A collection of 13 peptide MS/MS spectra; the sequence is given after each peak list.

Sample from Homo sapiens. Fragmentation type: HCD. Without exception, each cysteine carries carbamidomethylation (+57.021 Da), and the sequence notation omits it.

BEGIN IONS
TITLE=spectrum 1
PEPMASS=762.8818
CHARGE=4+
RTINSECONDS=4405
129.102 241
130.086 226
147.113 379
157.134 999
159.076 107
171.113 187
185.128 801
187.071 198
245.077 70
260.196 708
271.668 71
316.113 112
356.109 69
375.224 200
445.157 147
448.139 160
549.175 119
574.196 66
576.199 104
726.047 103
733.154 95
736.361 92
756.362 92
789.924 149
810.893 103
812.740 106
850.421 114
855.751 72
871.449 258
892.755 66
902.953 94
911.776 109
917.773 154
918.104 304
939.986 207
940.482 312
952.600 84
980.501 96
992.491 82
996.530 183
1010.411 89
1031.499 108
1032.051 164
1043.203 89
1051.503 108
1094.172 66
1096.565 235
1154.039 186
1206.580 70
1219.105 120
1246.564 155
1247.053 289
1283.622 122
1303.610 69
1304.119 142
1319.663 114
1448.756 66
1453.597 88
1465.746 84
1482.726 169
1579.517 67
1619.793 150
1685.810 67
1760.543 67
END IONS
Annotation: 157.134 a2 | 185.128 b2 | 260.196 y2 | 147.113 y1 | 940.482 y15 2+ M+1 | 918.104 y23 3+ M+1 | 871.449 y14 2+ | 129.102 y1-H2O | 1096.565 y18 2+ | 130.086 y1-NH3 | 939.986 y15 2+ | 375.224 y3 | 187.071 int GE | 171.113 int LG | 996.530 y16 2+ | 1032.051 y17 2+ | 917.773 y23 3+ | 789.924 y13 2+ | 445.157 int DEEA | 316.113 int GEE | 159.076 int GE-CO | 812.740 y20 3+ | 980.501 y8 | 1465.746 y12 | 855.751 y21 3+ | 245.077 int ED
Possible identities:
1) ALLGEEDEEALHYLTRVEVTEFEDIK - 0.99
Molecular formula: C135H210N32O48 | Protein match: Protein SET (SET, Q01105) | Protein positions: 107-132 | Precursor neutral mass: 3047.498 Da | Residues whose order the peaks leave open: A1-L2, G4-E5, D7-E8, T15-E18, V19-E23

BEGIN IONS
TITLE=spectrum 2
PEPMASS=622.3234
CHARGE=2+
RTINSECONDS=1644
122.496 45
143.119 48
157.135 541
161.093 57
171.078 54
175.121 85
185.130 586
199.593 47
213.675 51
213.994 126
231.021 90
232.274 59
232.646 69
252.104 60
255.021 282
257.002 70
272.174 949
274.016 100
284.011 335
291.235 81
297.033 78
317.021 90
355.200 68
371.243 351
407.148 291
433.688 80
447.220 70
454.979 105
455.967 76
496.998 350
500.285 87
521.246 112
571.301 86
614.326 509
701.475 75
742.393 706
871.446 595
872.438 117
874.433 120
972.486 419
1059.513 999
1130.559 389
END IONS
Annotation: 1059.513 y9 | 272.174 y2 | 742.393 y6 | 871.446 y7 | 185.130 b2 | 157.135 a2 | 614.326 y5 | 972.486 y8 | 1130.559 y10 | 371.243 y3 | 500.285 y4 | 175.121 y1 | 355.200 b4-H2O
Possible identities:
1) LASTEQNEVPR - 0.99
Molecular formula: C51H86N16O20 | Protein match: Zinc finger protein 483 (ZNF483, Q8TF39) | Protein positions: 20-30 | Precursor neutral mass: 1242.632 Da | Residues whose order the peaks leave open: none

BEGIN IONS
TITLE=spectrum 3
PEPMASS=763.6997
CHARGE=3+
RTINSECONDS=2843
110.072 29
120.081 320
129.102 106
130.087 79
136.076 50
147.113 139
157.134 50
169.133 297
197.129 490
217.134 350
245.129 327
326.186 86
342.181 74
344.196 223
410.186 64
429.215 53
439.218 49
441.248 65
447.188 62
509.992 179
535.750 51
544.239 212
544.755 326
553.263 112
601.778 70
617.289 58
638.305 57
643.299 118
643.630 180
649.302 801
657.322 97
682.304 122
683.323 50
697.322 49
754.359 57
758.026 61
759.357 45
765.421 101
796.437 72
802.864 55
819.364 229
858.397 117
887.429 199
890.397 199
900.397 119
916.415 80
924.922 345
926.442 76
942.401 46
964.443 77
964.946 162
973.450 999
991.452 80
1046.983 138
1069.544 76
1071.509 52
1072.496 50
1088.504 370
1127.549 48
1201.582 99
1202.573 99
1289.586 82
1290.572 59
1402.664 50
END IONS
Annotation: 973.450 y17 2+ | 649.302 y17 3+ | 197.129 b2 | 1088.504 y9 | 217.134 int PF-CO | 924.922 y16 2+ | 245.129 int PF | 544.755 y9 2+ | 120.081 F immonium | 169.133 a2 | 819.364 y6 | 344.196 b3 | 544.239 int PPFSD | 887.429 b8 | 890.397 y7 | 964.946 y17-NH3 2+ | 147.113 y1 | 1046.983 y18 2+ | 682.304 y5 | 553.263 y4 | 129.102 y1-H2O | 1201.582 b11 | 657.322 int PPFSDI | 326.186 b3-H2O | 1289.586 y11 | 916.415 y16-NH3 2+ | 991.452 y8 | 130.087 y1-NH3 | 964.443 y17-H2O 2+ | 1069.544 b10-H2O | 342.181 int PFP | 601.778 y10 2+ | 441.248 b4 | 410.186 y6 2+ | 447.188 int PFSD | 758.026 prec-NH3 3+ | 802.864 y14 2+ | 429.215 int PPFS | 535.750 y9-H2O 2+ | 1402.664 y12 | 136.076 Y immonium | 439.218 y3 | 759.357 y13 2+ | 110.072 H immonium
Possible identities:
1) VPFPPFSDISNPTAHENYEK - 0.99
Molecular formula: C105H149N25O33 | Protein match: Alpha-S1-casein (CSN1S1, P47710) | Protein positions: 159-178 | Precursor neutral mass: 2288.077 Da | Residues whose order the peaks leave open: V1-P2, P5-F6, Y18-E19

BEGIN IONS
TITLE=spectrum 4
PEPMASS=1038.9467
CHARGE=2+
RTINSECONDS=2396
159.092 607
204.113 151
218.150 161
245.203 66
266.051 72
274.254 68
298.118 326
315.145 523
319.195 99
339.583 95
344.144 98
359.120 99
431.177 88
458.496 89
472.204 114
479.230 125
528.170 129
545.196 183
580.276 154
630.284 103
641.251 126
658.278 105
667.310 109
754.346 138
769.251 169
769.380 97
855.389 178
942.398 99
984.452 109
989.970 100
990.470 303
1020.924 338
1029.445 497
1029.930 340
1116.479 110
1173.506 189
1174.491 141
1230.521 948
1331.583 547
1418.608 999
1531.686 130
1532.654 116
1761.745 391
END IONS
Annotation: 1418.608 y15 | 1230.521 y13 | 159.092 W immonium | 1331.583 y14 | 315.145 b2 | 1029.445 y10 | 1761.745 y18 | 1029.930 prec-NH3 2+ | 298.118 b2-NH3 | 1173.506 y12 | 545.196 b4 | 855.389 y8 | 218.150 y2 | 580.276 y5 | 754.346 y7 | 1531.686 y16 | 528.170 b4-NH3 | 641.251 b5-NH3 | 479.230 y4 | 472.204 int QDDL | 1116.479 y11 | 667.310 y6 | 658.278 b5 | 630.284 a5 | 359.120 int QDD | 319.195 y3 | 942.398 b9-H2O | 344.144 int DDL | 431.177 int DDLS
Possible identities:
1) WQDDLSTGGSSSTSSTCTKA via the M+1 peak - 0.90
Molecular formula: C82H130N24O37S | Protein match: One cut domain family member 2 (ONECUT2, O95948) | Protein positions: 485-504 | Precursor neutral mass: 2075.879 Da (M+1 peak) | Residues whose order the peaks leave open: W1-Q2, K19-A20

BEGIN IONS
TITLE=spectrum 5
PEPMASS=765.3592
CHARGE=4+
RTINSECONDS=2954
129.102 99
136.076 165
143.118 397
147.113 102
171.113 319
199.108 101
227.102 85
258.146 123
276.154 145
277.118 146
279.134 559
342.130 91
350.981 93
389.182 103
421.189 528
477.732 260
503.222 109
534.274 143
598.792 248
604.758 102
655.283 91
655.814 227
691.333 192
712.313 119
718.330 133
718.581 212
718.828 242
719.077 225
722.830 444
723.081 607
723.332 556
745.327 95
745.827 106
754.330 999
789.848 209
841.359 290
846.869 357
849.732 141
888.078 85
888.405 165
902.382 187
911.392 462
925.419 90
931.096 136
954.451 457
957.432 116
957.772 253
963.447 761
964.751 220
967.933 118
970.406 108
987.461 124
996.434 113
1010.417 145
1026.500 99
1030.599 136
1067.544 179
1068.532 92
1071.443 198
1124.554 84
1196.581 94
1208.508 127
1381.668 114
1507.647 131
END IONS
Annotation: 754.330 y13 2+ | 963.447 y25 3+ | 723.081 y25 4+ M+1 | 723.332 y25 4+ M+2 | 421.189 y7 2+ | 911.392 y16 2+ | 722.830 y25 4+ | 143.118 a2 | 846.869 y15 2+ | 171.113 b2 | 841.359 y7 | 789.848 y14 2+ | 1071.443 y9 | 902.382 y16-H2O 2+ | 888.405 y23 3+ M+1 | 136.076 Y immonium | 276.154 y2 | 849.732 y22 3+ | 931.096 y24 3+ | 1507.647 y13 | 1208.508 y10 | 258.146 y2-H2O | 712.313 y6 | 967.933 y17 2+ | 503.222 y13 3+ | 970.406 y8 | 745.827 y13-NH3 2+ | 147.113 y1 | 604.758 y10 2+ | 199.108 int PT | 129.102 y1-H2O | 745.327 y13-H2O 2+ | 342.130 int PED | 655.283 y11 2+ | 227.102 int PE | 888.078 y23 3+ | 1124.554 b10
Possible identities:
1) VAPEDLRDDIIENAPTTHTEEYSGEEK - 0.99
Molecular formula: C129H200N34O52 | Protein match: Protein arginine N-methyltransferase 5 (PRMT5, O14744) | Protein positions: 158-184 | Precursor neutral mass: 3057.408 Da | Residues whose order the peaks leave open: V1-A2, L6-I10, P15-T16, Y22-E25

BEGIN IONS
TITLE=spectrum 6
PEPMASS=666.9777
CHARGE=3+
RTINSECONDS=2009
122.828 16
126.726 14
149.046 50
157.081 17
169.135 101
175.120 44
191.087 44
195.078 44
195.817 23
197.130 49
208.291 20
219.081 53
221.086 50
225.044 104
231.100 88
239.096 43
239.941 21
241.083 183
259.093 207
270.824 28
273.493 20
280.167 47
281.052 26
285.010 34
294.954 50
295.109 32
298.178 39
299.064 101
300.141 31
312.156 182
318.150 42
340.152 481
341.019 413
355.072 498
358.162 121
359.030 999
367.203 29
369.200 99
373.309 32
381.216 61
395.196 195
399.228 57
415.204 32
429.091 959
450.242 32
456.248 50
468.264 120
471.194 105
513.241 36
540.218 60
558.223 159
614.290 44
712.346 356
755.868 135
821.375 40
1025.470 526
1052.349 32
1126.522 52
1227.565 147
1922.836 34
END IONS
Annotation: 1025.470 y9 | 340.152 b3-H2O | 712.346 y6 | 259.093 b2 | 241.083 b2-H2O | 558.223 b5-H2O | 1227.565 y11 | 755.868 y14 2+ | 358.162 b3 | 468.264 y4 | 471.194 b4-H2O | 369.200 y3 | 231.100 a2 | 399.228 int PVTT | 1126.522 y10 | 280.167 int PVT-H2O | 614.290 y11 2+ | 175.120 y1 | 318.150 int VMS | 821.375 y15 2+ | 298.178 int PVT | 513.241 y9 2+ | 415.204 int VMSP | 300.141 int VMS-H2O
Possible identities:
1) EEVMSPVTTPTDEDVGHR - 0.99
Molecular formula: C82H131N23O33S | Protein match: Protein Aster-B (GRAMD1B, Q3KR37) | Protein positions: 577-594 | Precursor neutral mass: 1997.911 Da | Residues whose order the peaks leave open: S5-V7, P10-D12, E13-D14, G16-H17

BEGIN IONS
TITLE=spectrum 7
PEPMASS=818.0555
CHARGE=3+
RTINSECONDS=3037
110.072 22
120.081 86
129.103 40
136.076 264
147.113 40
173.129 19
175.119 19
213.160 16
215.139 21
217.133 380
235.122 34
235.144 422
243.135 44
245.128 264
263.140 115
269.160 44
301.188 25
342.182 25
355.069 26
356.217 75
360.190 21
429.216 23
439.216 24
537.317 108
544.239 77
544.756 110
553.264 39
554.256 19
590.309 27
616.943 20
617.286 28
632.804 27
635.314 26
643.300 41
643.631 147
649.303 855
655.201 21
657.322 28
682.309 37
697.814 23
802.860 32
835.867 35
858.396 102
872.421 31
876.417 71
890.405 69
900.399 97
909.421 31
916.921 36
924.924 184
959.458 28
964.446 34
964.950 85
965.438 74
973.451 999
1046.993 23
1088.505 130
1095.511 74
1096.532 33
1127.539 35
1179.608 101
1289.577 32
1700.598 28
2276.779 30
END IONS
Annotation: 973.451 y17 2+ | 235.144 a2 | 136.076 Y immonium | 245.128 b2-H2O | 924.924 y16 2+ | 1088.505 y9 | 263.140 b2 | 544.756 y9 2+ | 120.081 F immonium | 964.950 y17-NH3 2+ | 544.239 int PPFSD | 1095.511 y19 2+ | 890.405 y7 | 129.103 y1-H2O | 147.113 y1 | 553.264 y4 | 682.309 y5 | 964.446 y17-H2O 2+ | 802.860 y14 2+ | 1289.577 y11 | 657.322 int PPFSDI | 342.182 b3-H2O | 439.216 y3 | 429.216 int PPFS | 1046.993 y18 2+ | 110.072 H immonium | 360.190 b3
Possible identities:
1) YVPFPPFSDISNPTAHENYEK - 0.99
Molecular formula: C114H158N26O35 | Protein match: Alpha-S1-casein (CSN1S1, P47710) | Protein positions: 158-178 | Precursor neutral mass: 2451.145 Da | Residues whose order the peaks leave open: Y1-V2, P6-F7, S8-I10, S11-N12, P13-T14, A15-H16, Y19-E20

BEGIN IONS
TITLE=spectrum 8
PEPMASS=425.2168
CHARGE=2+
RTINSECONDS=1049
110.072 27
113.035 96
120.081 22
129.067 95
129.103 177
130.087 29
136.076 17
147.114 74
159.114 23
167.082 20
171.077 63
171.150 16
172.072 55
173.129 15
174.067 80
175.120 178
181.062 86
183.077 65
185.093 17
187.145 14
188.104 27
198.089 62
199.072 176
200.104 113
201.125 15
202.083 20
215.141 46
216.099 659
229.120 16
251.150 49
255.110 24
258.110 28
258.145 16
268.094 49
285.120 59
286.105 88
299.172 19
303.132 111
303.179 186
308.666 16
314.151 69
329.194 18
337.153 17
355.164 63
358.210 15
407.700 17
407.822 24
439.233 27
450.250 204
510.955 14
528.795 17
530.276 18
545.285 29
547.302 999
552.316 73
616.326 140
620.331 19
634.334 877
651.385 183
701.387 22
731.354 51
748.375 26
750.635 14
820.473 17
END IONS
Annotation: 547.302 y4 | 634.334 y5 | 216.099 b2 | 450.250 y3 | 303.179 y2 | 175.120 y1 | 199.072 b2-NH3 | 616.326 y5-H2O | 303.132 b3 | 286.105 b3-NH3 | 198.089 b2-H2O | 285.120 b3-H2O | 731.354 y6-NH3 | 188.104 a2 | 748.375 y6 | 120.081 F immonium | 202.083 int NS | 167.082 int SP-H2O | 530.276 y4-NH3 | 185.093 int SP | 308.666 y5-H2O 2+
Possible identities:
1) TNSPFQR - 0.99
Molecular formula: C36H56N12O12 | Protein match: Protein Aster-B (GRAMD1B, Q3KR37) | Protein positions: 394-400 | Precursor neutral mass: 848.419 Da | Residues whose order the peaks leave open: none

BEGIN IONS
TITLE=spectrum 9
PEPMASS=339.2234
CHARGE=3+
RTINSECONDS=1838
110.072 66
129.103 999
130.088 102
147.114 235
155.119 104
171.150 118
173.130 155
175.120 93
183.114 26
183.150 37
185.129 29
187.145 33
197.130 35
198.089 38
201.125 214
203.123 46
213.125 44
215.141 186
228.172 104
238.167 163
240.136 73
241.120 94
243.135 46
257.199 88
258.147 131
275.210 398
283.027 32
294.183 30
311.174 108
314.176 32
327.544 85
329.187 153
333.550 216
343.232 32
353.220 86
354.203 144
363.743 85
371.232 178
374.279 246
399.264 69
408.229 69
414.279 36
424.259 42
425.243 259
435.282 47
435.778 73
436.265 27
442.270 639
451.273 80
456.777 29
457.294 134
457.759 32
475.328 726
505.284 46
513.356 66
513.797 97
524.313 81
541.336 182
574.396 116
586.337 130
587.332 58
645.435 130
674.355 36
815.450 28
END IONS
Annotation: 129.103 y1-H2O | 475.328 y4 | 442.270 b4 | 275.210 y2 | 425.243 b4-NH3 | 374.279 y3 | 147.114 y1 | 333.550 prec-NH3 3+ | 201.125 int VT | 215.141 int EI-CO | 541.336 b5 | 371.232 b3 | 238.167 y4 2+ | 173.130 int VT-CO | 354.203 b3-NH3 | 258.147 b2 | 645.435 y6 | 574.396 y5 | 228.172 int VK | 130.088 y1-NH3 | 241.120 b2-NH3 | 257.199 y2-H2O | 353.220 b3-H2O | 524.313 b5-NH3 | 240.136 b2-H2O | 435.282 b8 2+ | 243.135 int EI | 213.125 b4-NH3 2+ | 424.259 b4-H2O | 314.176 int EIA | 185.129 int IA | 183.114 int VT-H2O
Possible identities:
1) KEIAVTVKK - 0.99
Molecular formula: C46H86N12O13 | Protein match: T-complex protein 1 subunit eta (CCT7, Q99832) | Protein positions: 137-145 | Precursor neutral mass: 1014.648 Da | Residues whose order the peaks leave open: K1-E2

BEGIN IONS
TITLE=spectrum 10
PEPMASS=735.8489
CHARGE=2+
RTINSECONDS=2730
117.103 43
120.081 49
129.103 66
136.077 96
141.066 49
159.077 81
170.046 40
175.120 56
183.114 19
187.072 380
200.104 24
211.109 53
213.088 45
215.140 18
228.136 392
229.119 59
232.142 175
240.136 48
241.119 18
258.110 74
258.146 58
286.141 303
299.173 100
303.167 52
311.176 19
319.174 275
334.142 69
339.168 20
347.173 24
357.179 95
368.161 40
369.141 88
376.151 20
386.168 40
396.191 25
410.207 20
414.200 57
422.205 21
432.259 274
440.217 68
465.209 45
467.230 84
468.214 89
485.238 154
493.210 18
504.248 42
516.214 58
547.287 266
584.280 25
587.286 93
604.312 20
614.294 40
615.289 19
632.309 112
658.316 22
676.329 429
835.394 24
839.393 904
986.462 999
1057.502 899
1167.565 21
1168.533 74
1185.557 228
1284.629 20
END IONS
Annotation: 986.462 y8 | 839.393 y7 | 1057.502 y9 | 676.329 y6 | 228.136 int VQ | 187.072 b2 | 286.141 b3 | 319.174 y3 | 432.259 y4 | 547.287 y5 | 1185.557 y10 | 232.142 y2 | 485.238 b5 | 632.309 b6 | 299.173 int VQA | 136.077 Y immonium | 357.179 int EVQ | 468.214 b5-NH3 | 467.230 b5-H2O | 159.077 a2 | 1168.533 y10-NH3 | 229.119 int EV | 258.146 a3 | 414.200 b4 | 175.120 y1 | 211.109 int EV-H2O | 120.081 F immonium | 614.294 b6-H2O | 396.191 b4-H2O | 584.280 y10-H2O 2+ | 200.104 int QA | 347.173 int QAF | 658.316 y6-H2O | 339.168 int EVQ-H2O | 1284.629 y11 | 604.312 a6
Possible identities:
1) GEVQAFYEDLSGR - 0.99
Molecular formula: C64H95N17O23 | Protein match: Protein Aster-B (GRAMD1B, Q3KR37) | Protein positions: 362-374 | Precursor neutral mass: 1469.683 Da | Residues whose order the peaks leave open: G1-E2

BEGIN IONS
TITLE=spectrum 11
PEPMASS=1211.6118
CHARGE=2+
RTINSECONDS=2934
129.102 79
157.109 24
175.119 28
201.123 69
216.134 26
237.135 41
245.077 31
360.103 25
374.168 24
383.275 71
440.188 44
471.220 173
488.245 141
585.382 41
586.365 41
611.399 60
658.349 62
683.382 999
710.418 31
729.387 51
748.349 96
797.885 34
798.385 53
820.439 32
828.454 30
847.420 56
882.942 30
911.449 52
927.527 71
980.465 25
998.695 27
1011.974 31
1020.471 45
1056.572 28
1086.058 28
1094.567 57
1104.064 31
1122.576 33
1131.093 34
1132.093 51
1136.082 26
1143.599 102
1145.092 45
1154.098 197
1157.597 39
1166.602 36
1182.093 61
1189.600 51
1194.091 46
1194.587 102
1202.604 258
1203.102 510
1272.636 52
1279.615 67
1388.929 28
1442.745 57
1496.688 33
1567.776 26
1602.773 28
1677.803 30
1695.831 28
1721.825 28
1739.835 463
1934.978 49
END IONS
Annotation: 683.382 b6 | 1203.102 prec-NH3 2+ | 1739.835 y16 | 1202.604 prec-H2O 2+ | 471.220 y4-NH3 | 488.245 y4 | 1143.599 y11 | 748.349 b13 2+ | 927.527 y9 | 383.275 b3 | 1279.615 b11 | 658.349 y6 | 1442.745 y14 | 1094.567 b20 2+ | 847.420 b15 2+ | 798.385 b14 2+ M+1 | 911.449 b17 2+ | 1272.636 y12 | 729.387 y7 | 1934.978 b18 | 1145.092 b21 2+ | 1020.471 y19 2+ | 797.885 b14 2+ | 820.439 b7 | 1011.974 y19-NH3 2+ | 828.454 y8 | 882.942 b16 2+ | 1086.058 b20-NH3 2+ | 1721.825 y16-H2O | 1602.773 y15 | 1056.572 y10 | 1136.082 b21-H2O 2+ | 980.465 b8 | 374.168 y3-NH3
Possible identities:
1) ILRGQDHCGIESEVVAGIPRTD - 0.99
Molecular formula: C101H168N32O35S | Protein match: Cathepsin B (CTSB, P07858) | Protein positions: 312-333 | Precursor neutral mass: 2421.209 Da | Residues whose order the peaks leave open: I1-R3, G4-D6, G9-I10, P19-R20

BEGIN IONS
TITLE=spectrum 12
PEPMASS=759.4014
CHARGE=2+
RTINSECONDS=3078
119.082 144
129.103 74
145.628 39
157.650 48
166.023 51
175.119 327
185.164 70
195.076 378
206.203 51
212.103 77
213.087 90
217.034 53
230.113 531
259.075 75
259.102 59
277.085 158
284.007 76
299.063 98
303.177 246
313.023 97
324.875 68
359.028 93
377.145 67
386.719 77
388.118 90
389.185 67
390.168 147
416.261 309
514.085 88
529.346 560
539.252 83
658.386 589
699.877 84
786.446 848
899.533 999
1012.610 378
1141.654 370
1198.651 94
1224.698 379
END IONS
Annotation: 899.533 y7 | 786.446 y6 | 658.386 y5 | 529.346 y4 | 230.113 b2 | 1224.698 y10-CH4SO | 1012.610 y8 | 1141.654 y9 | 175.119 y1 | 416.261 y3 | 303.177 y2 | 277.085 int M[Oxidation]E | 390.168 int M[Oxidation]EL | 213.087 b2-NH3 | 699.877 y11-H2O 2+ | 212.103 b2-H2O | 259.075 int M[Oxidation]E-H2O | 377.145 b3
Possible identities:
1) TQM[Oxidation]ELLQELLQR - 0.99
Molecular formula: C64H112N18O22S | Protein match: Uncharacterized protein C8orf74 (C8orf74, Q6P047) | Protein positions: 228-239 | Precursor neutral mass: 1516.788 Da | Residues whose order the peaks leave open: T1-Q2

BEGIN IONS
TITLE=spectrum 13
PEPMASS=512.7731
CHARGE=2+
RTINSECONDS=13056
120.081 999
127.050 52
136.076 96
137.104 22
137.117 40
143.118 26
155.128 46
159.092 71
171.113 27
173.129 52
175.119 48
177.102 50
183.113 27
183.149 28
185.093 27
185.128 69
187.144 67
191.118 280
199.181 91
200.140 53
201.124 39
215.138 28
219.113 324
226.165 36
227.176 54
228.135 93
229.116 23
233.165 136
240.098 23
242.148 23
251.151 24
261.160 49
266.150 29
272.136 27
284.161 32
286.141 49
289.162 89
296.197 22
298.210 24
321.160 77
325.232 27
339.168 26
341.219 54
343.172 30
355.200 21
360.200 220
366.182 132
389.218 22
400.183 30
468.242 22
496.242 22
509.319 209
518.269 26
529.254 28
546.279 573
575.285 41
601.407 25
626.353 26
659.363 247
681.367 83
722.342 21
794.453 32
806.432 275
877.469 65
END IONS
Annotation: 120.081 F immonium | 546.279 y5 | 219.113 b2 | 191.118 a2 | 806.432 y7 | 659.363 y6 | 360.200 y4 | 233.165 int FL-CO | 366.182 b3 | 289.162 y3 | 159.092 W immonium | 877.469 y8 | 261.160 int FL | 175.119 y1 | 343.172 y4-NH3 | 529.254 y5-NH3 | 272.136 y3-NH3
Possible identities:
1) FAFLWAGGR - 0.99
Molecular formula: C51H69N13O10 | Protein match: Heterogeneous nuclear ribonucleoprotein U (HNRNPU, Q00839) | Protein positions: 316-324 | Precursor neutral mass: 1023.532 Da | Residues whose order the peaks leave open: none